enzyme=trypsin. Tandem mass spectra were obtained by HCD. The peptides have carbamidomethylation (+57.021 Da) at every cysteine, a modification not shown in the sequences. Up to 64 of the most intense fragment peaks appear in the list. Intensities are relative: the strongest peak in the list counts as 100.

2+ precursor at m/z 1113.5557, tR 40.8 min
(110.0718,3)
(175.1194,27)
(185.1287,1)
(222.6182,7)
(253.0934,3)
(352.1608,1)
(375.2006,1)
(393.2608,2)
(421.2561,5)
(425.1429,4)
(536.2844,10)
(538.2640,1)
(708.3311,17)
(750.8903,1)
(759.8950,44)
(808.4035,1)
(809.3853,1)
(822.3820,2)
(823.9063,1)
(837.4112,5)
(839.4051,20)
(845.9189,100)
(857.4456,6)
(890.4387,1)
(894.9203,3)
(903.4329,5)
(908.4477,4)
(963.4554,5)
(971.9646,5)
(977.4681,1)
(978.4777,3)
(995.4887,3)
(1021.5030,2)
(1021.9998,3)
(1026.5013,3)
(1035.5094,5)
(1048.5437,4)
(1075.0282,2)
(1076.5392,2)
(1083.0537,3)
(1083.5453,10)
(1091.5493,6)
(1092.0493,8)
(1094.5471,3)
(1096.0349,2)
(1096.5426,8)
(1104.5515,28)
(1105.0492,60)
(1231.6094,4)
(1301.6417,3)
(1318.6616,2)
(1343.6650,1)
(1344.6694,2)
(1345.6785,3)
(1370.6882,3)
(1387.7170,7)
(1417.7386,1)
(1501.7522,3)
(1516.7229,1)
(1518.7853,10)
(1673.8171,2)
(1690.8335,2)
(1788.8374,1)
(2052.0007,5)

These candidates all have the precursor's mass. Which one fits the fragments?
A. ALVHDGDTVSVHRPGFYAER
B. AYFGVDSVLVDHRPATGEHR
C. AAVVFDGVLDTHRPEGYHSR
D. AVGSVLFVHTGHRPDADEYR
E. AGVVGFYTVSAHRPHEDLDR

Choose A, ALVHDGDTVSVHRPGFYAER. Counting the matched b and y ions gives 25 for A, 6 for B, 3 for C, 3 for D and 4 for E.

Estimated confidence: very high
Interpreted peaks: y15^2 (845.92); p-NH3^2 (1105.05); y13^2 (759.90); p-H2O^2 (1104.55); y1 (175.12); y7 (839.41); b7 (708.33); y13 (1518.79); b5 (536.28); b13 (1387.72); y16^2 (903.43); y17-NH3^2 (963.46); y15-NH3^2 (837.41); b19 (2052.00); y17^2 (971.96); b4 (421.26); b12 (1231.61); b9 (908.45); int HDGD (425.14); y18^2+i (1022.00); y13-NH3 (1501.75); b19^2 (1026.50); y11-NH3 (1301.64); immonium H (110.07); y16-NH3^2 (894.92); b11 (1094.55); b13-NH3 (1370.69); int HD (253.09); b10 (995.49); y8-NH3 (978.48); y7-NH3 (822.38); y18^2 (1021.50); y15-NH3 (1673.82); a4 (393.26); y15 (1690.83); b11-H2O (1076.54); y11 (1318.66); b8 (809.39); b10-H2O (977.47); b2 (185.13); y14-H2O^2 (808.40); b9-H2O (890.44); int VHD (352.16); y16-NH3 (1788.84); y3 (375.20); y13-H2O^2 (750.89); y4 (538.26); y12 (1417.74)